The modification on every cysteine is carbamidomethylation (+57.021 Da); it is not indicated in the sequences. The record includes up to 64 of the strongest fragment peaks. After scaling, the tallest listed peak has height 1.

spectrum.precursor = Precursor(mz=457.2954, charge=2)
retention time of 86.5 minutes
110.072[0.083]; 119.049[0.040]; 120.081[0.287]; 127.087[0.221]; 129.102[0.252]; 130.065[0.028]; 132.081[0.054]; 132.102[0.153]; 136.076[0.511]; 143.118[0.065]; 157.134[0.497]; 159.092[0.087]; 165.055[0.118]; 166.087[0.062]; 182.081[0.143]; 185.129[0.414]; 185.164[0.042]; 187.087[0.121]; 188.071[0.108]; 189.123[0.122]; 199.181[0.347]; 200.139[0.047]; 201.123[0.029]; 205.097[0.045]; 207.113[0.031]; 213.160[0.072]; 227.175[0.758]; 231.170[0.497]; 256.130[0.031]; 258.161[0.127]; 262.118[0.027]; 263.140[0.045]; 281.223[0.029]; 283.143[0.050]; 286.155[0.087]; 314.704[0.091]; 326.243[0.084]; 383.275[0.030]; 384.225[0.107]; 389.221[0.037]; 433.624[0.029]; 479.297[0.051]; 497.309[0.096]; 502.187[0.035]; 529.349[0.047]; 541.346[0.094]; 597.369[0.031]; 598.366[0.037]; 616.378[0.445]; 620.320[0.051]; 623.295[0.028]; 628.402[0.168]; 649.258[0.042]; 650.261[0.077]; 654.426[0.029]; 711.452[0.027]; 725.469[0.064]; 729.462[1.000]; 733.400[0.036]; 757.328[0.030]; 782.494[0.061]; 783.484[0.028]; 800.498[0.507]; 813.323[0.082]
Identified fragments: 132.102 y1 | 189.123 y2 | 529.349 y5 | 616.378 y6 | 729.462 y7 | 800.498 y8 | 185.129 b2 | 541.346 b5 | 654.426 b6 | 725.469 b7 | 782.494 b8 | 598.366 y6-H2O | 711.452 y7-H2O | 157.134 a2
Candidate: LALSRIAGL
Chance of being right: 99%
Competing matches: nothing close
Formula: C41H76N12O11 | Monoisotopic mass: 912.5757 Da | Error: +0.7 ppm | Matched intensity: 39% | Backbone bonds with an ion: 8 of 8 | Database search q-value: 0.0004 | Protein: Sodium/potassium-transporting ATPase subunit alpha-1 (ATP1A1, P05023) | Protein's organism: Homo sapiens | Measured neutral mass: 912.576 Da | Stretches of unproven order: none

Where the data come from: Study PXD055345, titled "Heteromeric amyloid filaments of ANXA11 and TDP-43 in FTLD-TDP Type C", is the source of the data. The sample is from Homo sapiens. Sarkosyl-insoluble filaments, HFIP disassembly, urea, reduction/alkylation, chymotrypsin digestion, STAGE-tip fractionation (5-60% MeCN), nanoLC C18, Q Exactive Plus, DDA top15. Sample details: material: prefrontal cortex, sarkosyl-insoluble filament extract; clinical group: FTLD-TDP type C; extract: sarkosyl-insoluble, chymotrypsin digest; fraction: 3. Digestion of the proteins employed chymotrypsin. The instrument was Q Exactive Plus, and the fragmentation method was HCD.